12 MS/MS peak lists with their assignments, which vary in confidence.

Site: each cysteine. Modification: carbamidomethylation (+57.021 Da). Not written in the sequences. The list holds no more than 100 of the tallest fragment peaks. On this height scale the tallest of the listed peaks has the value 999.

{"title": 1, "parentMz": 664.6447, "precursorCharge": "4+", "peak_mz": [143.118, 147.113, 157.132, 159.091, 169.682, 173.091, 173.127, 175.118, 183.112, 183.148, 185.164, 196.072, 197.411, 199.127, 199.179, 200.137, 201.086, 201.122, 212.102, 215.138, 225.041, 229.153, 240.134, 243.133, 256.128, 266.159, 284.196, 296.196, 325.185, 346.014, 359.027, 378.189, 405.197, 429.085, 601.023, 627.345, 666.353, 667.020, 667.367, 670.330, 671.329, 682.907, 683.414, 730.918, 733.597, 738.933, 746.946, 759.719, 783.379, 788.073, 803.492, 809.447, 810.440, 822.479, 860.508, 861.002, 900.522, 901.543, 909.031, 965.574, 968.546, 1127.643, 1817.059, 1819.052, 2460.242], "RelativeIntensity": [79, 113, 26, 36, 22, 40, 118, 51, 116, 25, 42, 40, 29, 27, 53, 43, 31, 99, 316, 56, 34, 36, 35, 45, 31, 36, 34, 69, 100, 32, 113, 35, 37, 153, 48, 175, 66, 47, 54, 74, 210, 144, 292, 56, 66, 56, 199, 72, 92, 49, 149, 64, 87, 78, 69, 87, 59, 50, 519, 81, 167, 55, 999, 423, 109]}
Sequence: VTIAQGGVLPNIQAVLLPK(+14.02)KTESHK
Certainty: long shot
Alternative assignments: VTIAQGGVLPNIQAVLLPKK(+14.02)TESHK, long shot; VTIAQGGVLPNIQAVLLPKKTE(+14.02)SHK, long shot
Too few site-determining ions to place the modification firmly.
Ions assigned (top candidate):
147.11,y1
173.13,a2
183.11,b2-H2O
201.12,b2
212.10,internal PN
215.14,internal TI
266.16,y2-H2O
284.20,internal AVL
296.20,b3-H2O
325.19,internal LPN
627.35,b7
682.91,y12++
746.95,y13++
803.49,y14++
822.48,b9-NH3
860.51,y15++
861.00,y15++ M+1
900.52,y16-NH3++
909.03,y16++
965.57,y17++
968.55,y8
1127.64,y21-NH3++
1817.06,y16

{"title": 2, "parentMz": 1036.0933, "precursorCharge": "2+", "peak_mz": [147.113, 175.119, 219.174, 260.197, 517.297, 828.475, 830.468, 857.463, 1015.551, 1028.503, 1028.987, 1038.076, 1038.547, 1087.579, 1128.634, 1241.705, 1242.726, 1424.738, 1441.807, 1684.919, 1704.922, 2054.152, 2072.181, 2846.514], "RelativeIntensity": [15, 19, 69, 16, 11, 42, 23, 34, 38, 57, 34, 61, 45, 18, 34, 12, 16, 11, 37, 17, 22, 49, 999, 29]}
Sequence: FLEQQNK(+14.02)ILLAELEQLK
Certainty: long shot
Alternative assignments: FLE(+14.02)QQNKILLAELEQLK, long shot
Too few site-determining ions to place the modification firmly.
Ions assigned (top candidate):
147.11,y1
260.20,y2
517.30,y4
830.47,y7
1015.55,b8
1128.63,b9
1241.71,b10
1441.81,b12

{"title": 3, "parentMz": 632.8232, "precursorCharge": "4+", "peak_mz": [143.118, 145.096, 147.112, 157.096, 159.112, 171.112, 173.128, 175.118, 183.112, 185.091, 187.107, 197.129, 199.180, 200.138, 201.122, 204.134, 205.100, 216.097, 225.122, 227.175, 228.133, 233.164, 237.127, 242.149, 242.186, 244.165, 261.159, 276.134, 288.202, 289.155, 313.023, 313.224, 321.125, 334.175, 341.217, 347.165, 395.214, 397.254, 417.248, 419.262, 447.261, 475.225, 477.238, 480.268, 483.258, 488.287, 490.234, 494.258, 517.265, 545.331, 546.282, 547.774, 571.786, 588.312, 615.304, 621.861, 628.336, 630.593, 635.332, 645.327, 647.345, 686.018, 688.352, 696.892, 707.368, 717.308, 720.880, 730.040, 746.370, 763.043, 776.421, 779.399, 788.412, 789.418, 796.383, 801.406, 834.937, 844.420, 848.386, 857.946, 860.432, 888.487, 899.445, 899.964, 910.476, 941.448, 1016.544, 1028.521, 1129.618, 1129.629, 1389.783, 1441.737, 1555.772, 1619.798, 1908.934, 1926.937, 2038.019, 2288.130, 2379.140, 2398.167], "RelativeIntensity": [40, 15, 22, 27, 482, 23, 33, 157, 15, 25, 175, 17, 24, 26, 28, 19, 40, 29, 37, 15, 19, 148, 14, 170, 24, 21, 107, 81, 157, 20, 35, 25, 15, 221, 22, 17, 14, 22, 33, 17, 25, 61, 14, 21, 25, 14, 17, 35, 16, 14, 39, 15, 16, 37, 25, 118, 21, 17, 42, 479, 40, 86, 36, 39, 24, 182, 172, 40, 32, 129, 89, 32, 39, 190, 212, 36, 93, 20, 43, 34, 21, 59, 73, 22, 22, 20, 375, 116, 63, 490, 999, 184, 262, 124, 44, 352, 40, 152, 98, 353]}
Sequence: LQTMKEELDFQK(+14.02)NIYSEELR
Certainty: likely
Ions assigned:
175.12,y1
225.12,b2-NH3
242.15,b2
288.20,y2
417.25,y3
490.23,internal TMKE
546.28,y4
615.30,y5-H2O
647.35,y10++
720.88,y11++
763.04,y18+++
796.38,y6
801.41,b13-H2O++
834.94,y13++
857.95,b14-H2O++
860.43,b7
899.45,y14++
1555.77,y12
1619.80,b13
1908.93,y15-H2O
1926.94,y15
2038.02,y16-NH3
2398.17,y19-NH3

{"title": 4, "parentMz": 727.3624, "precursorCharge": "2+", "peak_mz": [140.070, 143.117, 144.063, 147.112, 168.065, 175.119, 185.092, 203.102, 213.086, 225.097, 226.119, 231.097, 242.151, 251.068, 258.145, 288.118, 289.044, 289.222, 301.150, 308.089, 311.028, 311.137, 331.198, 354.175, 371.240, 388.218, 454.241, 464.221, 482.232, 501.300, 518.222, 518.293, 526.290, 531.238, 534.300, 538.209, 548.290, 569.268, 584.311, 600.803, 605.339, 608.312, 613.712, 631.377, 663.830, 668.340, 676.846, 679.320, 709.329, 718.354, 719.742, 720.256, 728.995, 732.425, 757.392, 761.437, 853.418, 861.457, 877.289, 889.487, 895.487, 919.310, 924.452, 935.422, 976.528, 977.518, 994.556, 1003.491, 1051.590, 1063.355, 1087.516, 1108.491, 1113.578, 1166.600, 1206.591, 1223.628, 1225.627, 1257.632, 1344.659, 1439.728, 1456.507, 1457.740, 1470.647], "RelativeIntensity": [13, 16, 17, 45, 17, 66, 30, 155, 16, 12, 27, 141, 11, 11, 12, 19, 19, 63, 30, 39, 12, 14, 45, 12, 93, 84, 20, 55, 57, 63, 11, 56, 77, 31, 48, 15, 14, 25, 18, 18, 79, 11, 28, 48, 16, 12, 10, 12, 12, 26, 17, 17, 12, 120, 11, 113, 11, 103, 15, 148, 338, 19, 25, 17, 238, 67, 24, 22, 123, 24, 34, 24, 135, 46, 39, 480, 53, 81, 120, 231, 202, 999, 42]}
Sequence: TEGDGVYTLNDK(+14.02)K
Certainty: very likely
Chemical formula: C62H100N16O24; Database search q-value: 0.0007
Ions assigned:
147.11,y1
203.10,a2
213.09,b2-H2O
231.10,b2
288.12,b3
289.22,y2
518.29,y4
526.29,y9++
631.38,y5
676.85,y12++
718.35,parent-H2O++
732.43,y6
895.49,y7
977.52,y8-NH3
994.56,y8
1051.59,y9
1166.60,y10
1206.59,y11-NH3
1223.63,y11

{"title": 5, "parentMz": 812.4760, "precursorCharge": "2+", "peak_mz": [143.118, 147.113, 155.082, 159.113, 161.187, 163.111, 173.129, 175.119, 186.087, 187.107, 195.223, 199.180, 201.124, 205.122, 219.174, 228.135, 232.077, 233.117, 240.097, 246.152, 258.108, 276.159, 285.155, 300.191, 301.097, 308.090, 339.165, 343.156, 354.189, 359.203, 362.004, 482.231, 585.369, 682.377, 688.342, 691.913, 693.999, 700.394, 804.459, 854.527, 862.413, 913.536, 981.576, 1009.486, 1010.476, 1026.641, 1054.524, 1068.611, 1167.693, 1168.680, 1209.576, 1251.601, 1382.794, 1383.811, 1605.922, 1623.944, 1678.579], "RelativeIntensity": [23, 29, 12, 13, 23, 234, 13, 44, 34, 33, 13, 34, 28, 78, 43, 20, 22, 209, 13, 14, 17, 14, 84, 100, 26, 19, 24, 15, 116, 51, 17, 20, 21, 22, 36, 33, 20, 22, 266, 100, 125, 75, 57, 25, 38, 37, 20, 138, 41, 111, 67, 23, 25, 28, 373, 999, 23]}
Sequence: QLEQVIAK(+14.02)DLLPSR
Certainty: toss-up
Ions assigned:
175.12,y1
359.20,y3
482.23,b4-NH3
585.37,y5
682.38,y6-H2O
691.91,y12++
700.39,y6
913.54,y8
1026.64,y9
1382.79,y12
1623.94,parent

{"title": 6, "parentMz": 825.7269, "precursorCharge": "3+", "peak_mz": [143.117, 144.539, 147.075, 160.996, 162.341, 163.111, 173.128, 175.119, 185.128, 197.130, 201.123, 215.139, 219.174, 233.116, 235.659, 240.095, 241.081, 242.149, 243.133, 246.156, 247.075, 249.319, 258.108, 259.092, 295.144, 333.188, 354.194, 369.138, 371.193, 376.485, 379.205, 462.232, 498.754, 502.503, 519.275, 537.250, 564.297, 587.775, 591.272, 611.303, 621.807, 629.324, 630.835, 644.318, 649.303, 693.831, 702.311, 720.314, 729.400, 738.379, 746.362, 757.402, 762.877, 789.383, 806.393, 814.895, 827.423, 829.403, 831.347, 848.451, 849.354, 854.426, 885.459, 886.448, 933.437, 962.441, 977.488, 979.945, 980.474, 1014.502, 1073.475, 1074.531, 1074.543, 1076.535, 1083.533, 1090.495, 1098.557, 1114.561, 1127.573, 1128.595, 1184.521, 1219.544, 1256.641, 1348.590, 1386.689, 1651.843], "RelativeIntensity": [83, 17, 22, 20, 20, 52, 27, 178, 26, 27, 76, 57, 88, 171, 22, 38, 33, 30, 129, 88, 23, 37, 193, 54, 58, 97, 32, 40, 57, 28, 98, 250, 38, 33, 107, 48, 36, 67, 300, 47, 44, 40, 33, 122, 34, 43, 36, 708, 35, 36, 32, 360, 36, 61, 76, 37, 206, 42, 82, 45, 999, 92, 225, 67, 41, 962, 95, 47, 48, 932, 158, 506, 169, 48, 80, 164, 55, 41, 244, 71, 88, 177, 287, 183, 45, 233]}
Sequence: K(+14.02)MQQNIQELEEQLEEEESAR
Certainty: very likely
Chemical formula: C101H167N29O41S; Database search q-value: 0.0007
Ions assigned:
175.12,y1
215.14,internal EL-CO
241.08,internal EE-H2O
242.15,internal IQ
243.13,internal EL
246.16,y2
258.11,internal QE
259.09,internal EE
333.19,y3
371.19,internal IQE
379.21,b6++
462.23,y4
498.75,b8-H2O++
564.30,b9++
591.27,y5
644.32,b5
702.31,y6-H2O
720.31,y6
757.40,b6
831.35,y7-H2O
849.35,y7
885.46,b7
962.44,y8
1014.50,b8
1073.48,y9-NH3
1090.50,y9
1219.54,y10
1348.59,y11

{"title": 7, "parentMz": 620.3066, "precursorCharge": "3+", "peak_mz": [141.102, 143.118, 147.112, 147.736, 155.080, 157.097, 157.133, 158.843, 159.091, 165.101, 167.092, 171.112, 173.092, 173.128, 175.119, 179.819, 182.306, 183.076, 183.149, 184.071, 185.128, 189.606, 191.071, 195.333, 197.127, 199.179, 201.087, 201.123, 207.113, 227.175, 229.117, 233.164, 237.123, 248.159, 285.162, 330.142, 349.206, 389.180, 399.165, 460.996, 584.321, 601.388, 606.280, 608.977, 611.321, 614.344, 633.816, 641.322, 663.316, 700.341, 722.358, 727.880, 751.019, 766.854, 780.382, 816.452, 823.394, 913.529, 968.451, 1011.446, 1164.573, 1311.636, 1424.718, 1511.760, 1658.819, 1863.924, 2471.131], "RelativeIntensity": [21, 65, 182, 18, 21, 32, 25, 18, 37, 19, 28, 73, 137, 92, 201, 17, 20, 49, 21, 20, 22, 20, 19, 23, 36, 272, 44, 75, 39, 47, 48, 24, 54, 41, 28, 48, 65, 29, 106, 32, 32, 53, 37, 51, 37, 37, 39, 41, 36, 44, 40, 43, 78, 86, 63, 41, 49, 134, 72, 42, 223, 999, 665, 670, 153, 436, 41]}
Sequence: unassigned

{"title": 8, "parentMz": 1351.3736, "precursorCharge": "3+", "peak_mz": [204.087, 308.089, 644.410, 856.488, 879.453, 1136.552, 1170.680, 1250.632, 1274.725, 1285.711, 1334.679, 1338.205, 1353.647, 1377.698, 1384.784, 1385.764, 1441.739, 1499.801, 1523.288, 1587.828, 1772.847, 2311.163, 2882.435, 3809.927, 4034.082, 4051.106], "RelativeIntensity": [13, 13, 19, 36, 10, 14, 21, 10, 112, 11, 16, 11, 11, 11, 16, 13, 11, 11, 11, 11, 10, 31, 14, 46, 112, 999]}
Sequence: KLHEEEIQELQAQIQEQHVQ(+0.98)IDVDVSKPDLTAALR
Certainty: toss-up
Alternative assignments: KLHEEEIQELQAQIQEQ(+0.98)HVQIDVDVSKPDLTAALR, long shot; KLHEEEIQELQAQIQ(+0.98)EQHVQIDVDVSKPDLTAALR, long shot; KLHEEEIQELQAQ(+0.98)IQEQHVQIDVDVSKPDLTAALR, long shot
Too few site-determining ions to place the modification firmly.
Ions assigned (top candidate):
644.41,y6
856.49,y8
879.45,b7
1136.55,b9
1170.68,y11
1285.71,y12
1334.68,b22++
1338.21,y24++
1377.70,b11
1384.78,y13
1441.74,b24++
1499.80,y14
1523.29,y27++
2311.16,b19
2882.44,b24

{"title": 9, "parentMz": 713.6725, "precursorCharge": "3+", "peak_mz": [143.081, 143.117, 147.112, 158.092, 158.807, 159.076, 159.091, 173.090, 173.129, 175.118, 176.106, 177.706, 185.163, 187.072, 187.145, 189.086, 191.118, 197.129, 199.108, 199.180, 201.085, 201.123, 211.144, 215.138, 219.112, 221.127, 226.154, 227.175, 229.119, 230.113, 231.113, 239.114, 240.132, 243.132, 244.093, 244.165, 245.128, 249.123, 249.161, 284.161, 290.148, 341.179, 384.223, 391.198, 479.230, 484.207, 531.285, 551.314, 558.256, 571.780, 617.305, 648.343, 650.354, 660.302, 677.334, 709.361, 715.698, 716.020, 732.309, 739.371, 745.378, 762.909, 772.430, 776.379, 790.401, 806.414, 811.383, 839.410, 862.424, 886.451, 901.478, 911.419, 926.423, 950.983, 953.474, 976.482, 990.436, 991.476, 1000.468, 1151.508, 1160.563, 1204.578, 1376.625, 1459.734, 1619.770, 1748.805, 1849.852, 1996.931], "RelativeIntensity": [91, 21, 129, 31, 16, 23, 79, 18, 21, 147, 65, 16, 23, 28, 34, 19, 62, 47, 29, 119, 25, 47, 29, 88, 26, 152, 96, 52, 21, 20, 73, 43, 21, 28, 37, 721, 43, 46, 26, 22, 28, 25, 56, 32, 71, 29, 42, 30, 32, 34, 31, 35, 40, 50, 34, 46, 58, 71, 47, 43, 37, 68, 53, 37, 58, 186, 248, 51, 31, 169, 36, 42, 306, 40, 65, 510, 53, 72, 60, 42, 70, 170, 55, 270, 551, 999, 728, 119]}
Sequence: unassigned

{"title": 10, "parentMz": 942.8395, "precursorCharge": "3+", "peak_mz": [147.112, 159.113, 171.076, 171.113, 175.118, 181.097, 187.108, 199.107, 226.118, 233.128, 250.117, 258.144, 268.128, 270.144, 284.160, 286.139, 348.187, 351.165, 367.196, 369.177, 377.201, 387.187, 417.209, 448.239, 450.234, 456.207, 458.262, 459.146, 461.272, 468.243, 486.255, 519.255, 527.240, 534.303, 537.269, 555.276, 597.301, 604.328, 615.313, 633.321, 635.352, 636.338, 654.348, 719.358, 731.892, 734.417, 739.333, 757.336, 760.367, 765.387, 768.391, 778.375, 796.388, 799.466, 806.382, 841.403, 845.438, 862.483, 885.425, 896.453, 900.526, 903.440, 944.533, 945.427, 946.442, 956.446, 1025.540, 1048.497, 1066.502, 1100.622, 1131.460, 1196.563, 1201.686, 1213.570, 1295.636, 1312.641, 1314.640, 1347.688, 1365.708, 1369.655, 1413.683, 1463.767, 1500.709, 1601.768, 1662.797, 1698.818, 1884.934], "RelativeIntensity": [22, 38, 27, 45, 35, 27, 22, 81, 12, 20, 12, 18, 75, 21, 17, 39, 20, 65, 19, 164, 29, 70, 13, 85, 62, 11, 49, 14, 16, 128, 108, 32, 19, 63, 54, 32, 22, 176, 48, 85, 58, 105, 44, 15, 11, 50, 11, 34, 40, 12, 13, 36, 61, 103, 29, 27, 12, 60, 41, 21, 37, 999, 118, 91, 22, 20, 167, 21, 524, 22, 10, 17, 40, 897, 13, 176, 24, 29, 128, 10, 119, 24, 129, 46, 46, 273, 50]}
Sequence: IAESNHIK(+14.02)LSGSNPYTTVTPQIINSK
Certainty: long shot
Ions assigned:
147.11,y1
348.19,y3
461.27,y4
731.89,b14++
765.39,b7
799.47,y7
1100.62,y10
1201.69,y11
1347.69,b13-H2O
1365.71,b13

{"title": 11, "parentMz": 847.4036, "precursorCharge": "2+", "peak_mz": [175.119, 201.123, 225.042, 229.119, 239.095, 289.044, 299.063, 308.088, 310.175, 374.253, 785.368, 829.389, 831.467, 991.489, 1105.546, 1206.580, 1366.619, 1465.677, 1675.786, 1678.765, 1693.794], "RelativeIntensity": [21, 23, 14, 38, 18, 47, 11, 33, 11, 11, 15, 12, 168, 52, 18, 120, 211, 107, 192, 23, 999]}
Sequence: EVVCTNCPTGTTGK(+14.02)R
Certainty: very likely
Chemical formula: C67H116N22O25S2; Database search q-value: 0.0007
Ions assigned:
175.12,y1
201.12,a2
229.12,b2
310.18,b3-H2O
374.25,y3
831.47,y8
991.49,y9
1105.55,y10
1206.58,y11
1366.62,y12
1465.68,y13
1693.79,parent

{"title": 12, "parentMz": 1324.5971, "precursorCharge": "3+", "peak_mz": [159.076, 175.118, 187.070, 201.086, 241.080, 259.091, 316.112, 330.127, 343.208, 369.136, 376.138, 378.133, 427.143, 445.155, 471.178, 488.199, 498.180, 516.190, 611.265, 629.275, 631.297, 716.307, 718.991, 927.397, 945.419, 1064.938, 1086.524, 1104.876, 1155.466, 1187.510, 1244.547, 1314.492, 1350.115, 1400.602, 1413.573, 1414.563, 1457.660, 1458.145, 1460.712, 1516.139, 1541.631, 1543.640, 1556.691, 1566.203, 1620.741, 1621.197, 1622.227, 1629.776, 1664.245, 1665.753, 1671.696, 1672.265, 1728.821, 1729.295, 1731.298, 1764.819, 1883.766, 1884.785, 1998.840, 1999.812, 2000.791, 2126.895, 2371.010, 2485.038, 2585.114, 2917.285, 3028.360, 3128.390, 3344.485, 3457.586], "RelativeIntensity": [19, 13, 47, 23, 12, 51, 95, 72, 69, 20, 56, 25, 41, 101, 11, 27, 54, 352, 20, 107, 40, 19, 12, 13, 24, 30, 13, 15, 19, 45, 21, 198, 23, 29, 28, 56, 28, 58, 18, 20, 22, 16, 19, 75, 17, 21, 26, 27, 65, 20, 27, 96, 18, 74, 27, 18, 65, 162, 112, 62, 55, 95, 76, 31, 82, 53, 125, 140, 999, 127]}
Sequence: DAEEAISQTIDTIVDMIKN(+0.98)NVEQVCCSFECQPAR
Certainty: likely
Alternative assignments: DAEEAISQTIDTIVDMIKNN(+0.98)VEQVCCSFECQPAR, long shot
Too few site-determining ions to place the modification firmly.
Ions assigned (top candidate):
159.08,a2
175.12,y1
187.07,b2
201.09,internal AE
241.08,internal EE-H2O
259.09,internal EE
316.11,b3
330.13,internal AEE
343.21,y3
427.14,b4-H2O
445.16,b4
488.20,a5
498.18,b5-H2O
516.19,b5
611.27,b6-H2O
629.28,b6
631.30,y5
716.31,b7
927.40,b9-H2O
945.42,b9
1314.49,y10
1413.57,y11
1457.66,y24++
1541.63,y12
1672.27,y28++
1728.82,y29++
1883.77,y15
1998.84,y16
2126.90,y17
2371.01,y19
2585.11,y21
3128.39,y26

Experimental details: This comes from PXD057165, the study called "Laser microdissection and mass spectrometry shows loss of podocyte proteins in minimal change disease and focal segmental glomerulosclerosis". The sample was sourced from Homo sapiens. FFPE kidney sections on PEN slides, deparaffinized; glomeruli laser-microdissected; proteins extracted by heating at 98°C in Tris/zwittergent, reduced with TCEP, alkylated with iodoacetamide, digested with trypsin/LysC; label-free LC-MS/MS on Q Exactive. Protein digestion was performed with trypsin. Instrument | Q Exactive.